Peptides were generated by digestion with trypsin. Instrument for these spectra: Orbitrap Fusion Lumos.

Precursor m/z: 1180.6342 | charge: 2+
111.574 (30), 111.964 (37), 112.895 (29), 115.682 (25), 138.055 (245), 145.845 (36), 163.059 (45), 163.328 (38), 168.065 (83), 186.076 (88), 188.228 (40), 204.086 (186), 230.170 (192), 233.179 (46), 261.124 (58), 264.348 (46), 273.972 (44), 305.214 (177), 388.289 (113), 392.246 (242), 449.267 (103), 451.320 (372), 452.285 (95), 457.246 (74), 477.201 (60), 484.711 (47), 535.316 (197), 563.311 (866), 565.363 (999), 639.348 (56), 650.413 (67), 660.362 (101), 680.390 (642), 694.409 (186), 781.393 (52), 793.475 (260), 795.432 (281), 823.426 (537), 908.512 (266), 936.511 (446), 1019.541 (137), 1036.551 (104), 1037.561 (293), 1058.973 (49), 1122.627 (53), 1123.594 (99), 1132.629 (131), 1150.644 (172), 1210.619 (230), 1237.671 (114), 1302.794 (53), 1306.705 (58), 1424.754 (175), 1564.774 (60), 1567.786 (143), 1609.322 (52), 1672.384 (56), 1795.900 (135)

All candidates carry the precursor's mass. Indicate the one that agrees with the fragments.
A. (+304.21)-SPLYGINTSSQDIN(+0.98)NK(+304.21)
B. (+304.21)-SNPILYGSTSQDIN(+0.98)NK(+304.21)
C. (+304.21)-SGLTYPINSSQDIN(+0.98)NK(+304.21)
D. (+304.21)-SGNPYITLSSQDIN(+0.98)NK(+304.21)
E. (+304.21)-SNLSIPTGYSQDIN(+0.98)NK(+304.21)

Final answer: D, (+304.21)-SGNPYITLSSQDIN(+0.98)NK(+304.21).

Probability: 99%
Peak labels: {"261.12": "internal PY", "305.21": "cleaved tag", "392.25": "b1", "449.27": "b2", "451.32": "y1", "535.32": "a3", "563.31": "b3", "565.36": "y2", "660.36": "b4", "680.39": "y3", "793.48": "y4", "795.43": "a5", "823.43": "b5", "908.51": "a6", "936.51": "b6", "1019.54": "b7-H2O", "1036.55": "y6", "1037.56": "b7", "1123.59": "y7", "1132.63": "b8-H2O", "1150.64": "b8", "1210.62": "y8", "1237.67": "b9", "1306.71": "b10-H2O", "1424.75": "y10", "1567.79": "b12", "1795.90": "b14"}